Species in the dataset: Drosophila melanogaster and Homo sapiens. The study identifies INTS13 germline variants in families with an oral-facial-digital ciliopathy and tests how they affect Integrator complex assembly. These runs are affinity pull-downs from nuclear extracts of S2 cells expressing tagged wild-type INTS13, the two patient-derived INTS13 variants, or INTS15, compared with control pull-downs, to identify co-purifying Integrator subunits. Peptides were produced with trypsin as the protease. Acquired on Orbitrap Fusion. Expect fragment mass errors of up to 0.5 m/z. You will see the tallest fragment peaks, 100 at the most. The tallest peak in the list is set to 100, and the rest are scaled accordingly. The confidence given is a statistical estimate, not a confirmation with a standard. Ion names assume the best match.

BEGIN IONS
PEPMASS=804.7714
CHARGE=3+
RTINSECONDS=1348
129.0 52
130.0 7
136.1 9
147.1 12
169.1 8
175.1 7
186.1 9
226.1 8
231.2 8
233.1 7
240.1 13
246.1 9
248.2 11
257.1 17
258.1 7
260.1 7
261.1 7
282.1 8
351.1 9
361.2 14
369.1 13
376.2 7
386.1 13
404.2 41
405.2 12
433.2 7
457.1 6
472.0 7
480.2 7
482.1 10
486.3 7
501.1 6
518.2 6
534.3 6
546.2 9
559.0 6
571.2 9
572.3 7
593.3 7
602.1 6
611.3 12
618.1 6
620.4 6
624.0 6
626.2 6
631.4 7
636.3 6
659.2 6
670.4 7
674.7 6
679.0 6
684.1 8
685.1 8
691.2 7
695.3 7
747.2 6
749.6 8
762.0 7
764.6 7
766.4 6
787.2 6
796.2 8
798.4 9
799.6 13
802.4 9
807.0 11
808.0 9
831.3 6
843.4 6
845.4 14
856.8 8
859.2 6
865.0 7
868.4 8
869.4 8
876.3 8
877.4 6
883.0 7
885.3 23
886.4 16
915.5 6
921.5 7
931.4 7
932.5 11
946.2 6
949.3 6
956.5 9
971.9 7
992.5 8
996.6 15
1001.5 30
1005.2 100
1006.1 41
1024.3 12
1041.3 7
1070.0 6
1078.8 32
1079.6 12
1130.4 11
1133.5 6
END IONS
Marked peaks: y1 +K (147.1); y2 +V (246.1); y7 (802.4); y8 +I (915.5); y17^2+ (956.5); y18^2+ +P (1005.2); y19^2+ +F (1078.8); b3 +AGK (257.1); b4 +F (404.2); b9 (885.3); b13^2+ (684.1); b14^2+ +M (749.6); y4-18 (486.3); b3-17 (240.1); b4-18 (386.1); b9-17 (868.4); b4 iso1 (405.2); b9 iso1 (886.4)
Leading candidate: AGKFPALLSHQESMIGKIEEVK
Probability: 99%
PTMs: none
Formula: C108H178N28O32S
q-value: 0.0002
Taxon: Drosophila melanogaster
Neutral mass: 2411.292 Da
Residues the ladder does not order: A1-K3, A6-S9, H10-S13, G16-E20